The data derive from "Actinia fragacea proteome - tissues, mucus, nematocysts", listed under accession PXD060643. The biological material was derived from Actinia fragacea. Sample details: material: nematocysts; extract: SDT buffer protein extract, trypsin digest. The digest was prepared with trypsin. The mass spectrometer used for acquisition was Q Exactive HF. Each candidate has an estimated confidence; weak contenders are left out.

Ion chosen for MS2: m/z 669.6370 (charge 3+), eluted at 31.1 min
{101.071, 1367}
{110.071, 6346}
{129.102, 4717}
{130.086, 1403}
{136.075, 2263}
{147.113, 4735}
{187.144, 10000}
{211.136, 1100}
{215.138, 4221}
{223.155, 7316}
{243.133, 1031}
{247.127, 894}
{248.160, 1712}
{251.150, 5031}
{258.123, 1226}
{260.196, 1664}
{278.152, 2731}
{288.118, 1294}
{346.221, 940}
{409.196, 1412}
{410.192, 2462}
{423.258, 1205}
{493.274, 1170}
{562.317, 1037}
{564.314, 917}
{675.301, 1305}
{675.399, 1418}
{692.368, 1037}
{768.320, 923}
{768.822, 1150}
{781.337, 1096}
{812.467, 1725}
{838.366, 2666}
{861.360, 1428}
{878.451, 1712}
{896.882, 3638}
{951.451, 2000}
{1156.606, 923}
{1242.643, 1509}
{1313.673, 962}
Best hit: TIAWMDKNHEASTEDMK, 90%
Modifications: none
Monoisotopic mass: 2005.8874 Da
Intensity explained: 48%
Protein: Endoplasmic reticulum chaperone BIP (LOC116298213, A0A6P8IAZ2)
Protein positions: 608-624
Observed mass: 2005.889 Da
Order taken from the database: T1-I2, M5-E10, A11-D15
Peak labels: {"147.113": "y(1)", "278.152": "y(2)", "781.337": "y(7)", "768.320": "y(13)^2", "861.360": "y(14)^2", "896.882": "y(15)^2", "215.138": "b(2)", "129.102": "y(1)-18", "130.086": "y(1)-17", "187.144": "a(2)", "288.118": "EAS internal", "110.071": "imm(H)", "768.822": "y(13)^2+i"}